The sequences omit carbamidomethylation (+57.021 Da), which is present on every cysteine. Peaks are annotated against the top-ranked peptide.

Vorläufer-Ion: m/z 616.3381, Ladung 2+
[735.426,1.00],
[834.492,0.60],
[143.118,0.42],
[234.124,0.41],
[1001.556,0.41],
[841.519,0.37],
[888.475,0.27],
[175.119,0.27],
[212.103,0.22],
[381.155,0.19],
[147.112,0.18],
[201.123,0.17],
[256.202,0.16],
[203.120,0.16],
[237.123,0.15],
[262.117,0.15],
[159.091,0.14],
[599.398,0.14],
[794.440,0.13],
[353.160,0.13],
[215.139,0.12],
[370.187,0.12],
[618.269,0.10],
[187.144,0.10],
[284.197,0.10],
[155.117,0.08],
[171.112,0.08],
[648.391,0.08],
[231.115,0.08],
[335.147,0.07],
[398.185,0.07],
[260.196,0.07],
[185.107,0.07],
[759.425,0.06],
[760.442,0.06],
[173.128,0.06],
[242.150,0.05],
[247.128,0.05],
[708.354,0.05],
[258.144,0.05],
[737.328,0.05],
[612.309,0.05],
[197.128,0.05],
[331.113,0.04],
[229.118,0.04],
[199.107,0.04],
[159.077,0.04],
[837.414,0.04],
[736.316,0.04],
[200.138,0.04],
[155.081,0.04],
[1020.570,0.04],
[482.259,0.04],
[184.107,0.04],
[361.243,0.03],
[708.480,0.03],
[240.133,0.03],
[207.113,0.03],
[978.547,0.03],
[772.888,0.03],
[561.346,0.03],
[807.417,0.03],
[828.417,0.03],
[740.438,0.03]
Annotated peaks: 147.11 is y1; 260.20 is y2; 361.24 is y3; 648.39 is y6; 735.43 is y7; 834.49 is y8; 1020.57 is y9; 155.08 is b1; 212.10 is b2; 398.19 is b3; 381.16 is b3-17; 184.11 is a2; 370.19 is a3; 159.09 is immonium W
Assignment: [Delta:H(2)C(2)]-QGWVSSSLTLK (high)
Mass error: +0.7 ppm; Cleavages seen: 8 of 10; Protein match: Basal cell adhesion molecule (BCAM, P50895); Protein's organism: Homo sapiens; Neutral mass: 1230.662 Da; Order not fixed by the main ion series: S6-L8

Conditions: Species of origin: Homo sapiens. The sample: material: kidney glomeruli (laser-microdissected, FFPE biopsy); clinical group: membranous nephropathy. For digestion, trypsin was used. Instrument for these spectra: Q Exactive.